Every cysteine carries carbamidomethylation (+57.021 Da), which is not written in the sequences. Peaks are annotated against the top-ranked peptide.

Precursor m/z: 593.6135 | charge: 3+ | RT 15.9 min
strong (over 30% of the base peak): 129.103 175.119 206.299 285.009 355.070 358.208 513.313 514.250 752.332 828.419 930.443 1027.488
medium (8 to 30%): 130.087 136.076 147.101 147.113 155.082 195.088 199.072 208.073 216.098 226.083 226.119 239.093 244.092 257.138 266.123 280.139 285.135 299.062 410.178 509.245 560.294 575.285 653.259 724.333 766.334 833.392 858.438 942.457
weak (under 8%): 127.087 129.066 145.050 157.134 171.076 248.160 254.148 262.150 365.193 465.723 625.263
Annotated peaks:
- y1, 175.119
- a2, 216.098
- b2-H2O, 226.083
- b2, 244.092
- GHA internal, 266.123
- GHAV internal, 365.193
- y8^2, 465.723
- y9^2, 514.250
- y4, 560.294
- b7, 653.259
- a8, 724.333
- b8, 752.332
- y7, 833.392
- y8, 930.443
- y9, 1027.488
Rank 1: NESGGHAVPPGSETHFR
Probability correct: 0.90
Modifications: none
Chemical formula: C75H111N25O26
Mass error: +3.1 ppm
Bond coverage: 7 of 16
Protein: BolA-like protein 1 (BOLA1, Q9Y3E2)
Residues: 53-69
Organism: Homo sapiens
Neutral mass: 1777.819 Da
Order taken from the database: N1-E2, S3-A7, G11-E13, T14-F16

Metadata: Taxonomy: Homo sapiens. Nuclear extracts of stable Flag-OTUD5 Hep3B cells; anti-Flag M2 bead immunoprecipitation; LC-MS/MS on Q Exactive HF (75 min gradient). Conditions of this sample: strain: Hep3B; material: nuclear extract; genotype: stable Flag-OTUD5 overexpression; treatment: bait: Flag-OTUD5; medium: DMEM with 10% FBS; extract: anti-Flag M2 immunoprecipitation. Enzyme: trypsin. Instrument and fragmentation method: Q Exactive HF, HCD.